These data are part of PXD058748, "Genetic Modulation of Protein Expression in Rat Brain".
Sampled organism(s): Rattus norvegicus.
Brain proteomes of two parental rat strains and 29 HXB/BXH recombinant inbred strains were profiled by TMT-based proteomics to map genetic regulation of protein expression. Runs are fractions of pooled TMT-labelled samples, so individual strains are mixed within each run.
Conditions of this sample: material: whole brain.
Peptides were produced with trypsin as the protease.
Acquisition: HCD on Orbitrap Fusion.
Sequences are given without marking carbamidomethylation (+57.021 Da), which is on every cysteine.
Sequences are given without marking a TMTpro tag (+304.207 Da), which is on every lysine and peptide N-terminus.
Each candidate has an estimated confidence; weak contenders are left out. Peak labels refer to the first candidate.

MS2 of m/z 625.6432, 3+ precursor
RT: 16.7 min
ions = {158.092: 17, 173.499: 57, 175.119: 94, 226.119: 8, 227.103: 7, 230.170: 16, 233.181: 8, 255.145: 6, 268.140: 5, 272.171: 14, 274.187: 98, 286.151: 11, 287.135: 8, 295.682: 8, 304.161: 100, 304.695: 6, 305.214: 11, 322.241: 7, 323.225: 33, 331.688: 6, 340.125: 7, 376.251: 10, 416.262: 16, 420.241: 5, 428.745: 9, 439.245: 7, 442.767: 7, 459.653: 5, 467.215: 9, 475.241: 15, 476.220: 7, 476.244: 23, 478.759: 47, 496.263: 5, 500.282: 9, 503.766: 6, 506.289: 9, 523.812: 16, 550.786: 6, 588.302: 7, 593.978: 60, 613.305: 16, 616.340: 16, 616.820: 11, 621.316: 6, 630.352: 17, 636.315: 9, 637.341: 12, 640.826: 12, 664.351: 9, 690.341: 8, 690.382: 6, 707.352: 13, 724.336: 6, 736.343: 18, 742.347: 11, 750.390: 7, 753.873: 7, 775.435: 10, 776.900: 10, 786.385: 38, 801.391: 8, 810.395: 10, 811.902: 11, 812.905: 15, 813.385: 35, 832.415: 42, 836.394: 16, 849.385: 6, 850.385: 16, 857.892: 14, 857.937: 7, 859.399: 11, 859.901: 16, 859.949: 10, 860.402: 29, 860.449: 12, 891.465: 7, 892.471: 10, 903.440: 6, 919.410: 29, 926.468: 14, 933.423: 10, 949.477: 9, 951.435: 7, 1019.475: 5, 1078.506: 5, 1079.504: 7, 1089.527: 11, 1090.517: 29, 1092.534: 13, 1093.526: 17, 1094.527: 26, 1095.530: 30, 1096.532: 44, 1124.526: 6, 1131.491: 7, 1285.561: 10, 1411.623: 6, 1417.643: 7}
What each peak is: [(175.12, "y1+"), (304.16, "y2+"), (919.41, "y8+"), (1131.49, "y10+"), (1285.56, "y12+"), (295.68, "b2++"), (478.76, "b6++"), (550.79, "b8++"), (664.35, "b10++"), (786.39, "b12++"), (158.09, "y1-NH3+"), (286.15, "y2-H2O+"), (287.14, "y2-NH3+"), (630.35, "b3-NH3+"), (305.21, "whole tag")]
Ranked matches:
  ERGPPDGSLNEDER | 0.99
PTMs: only the fixed ones
Calculated monoisotopic mass: 1873.9091 Da
Precursor error: -0.7 ppm
Intensity explained: 25%
Backbone bonds with an ion: 7 of 13
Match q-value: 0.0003
Neutral mass: 1873.908 Da
Probably co-isolated: DSEAELQR, 2+, precursor 626.33. Ions: y3+ 416.26, y5+ 616.34, b3+ 636.32, b4+ 707.35, y7+ 832.42, b5+ 836.39, b6+ 949.48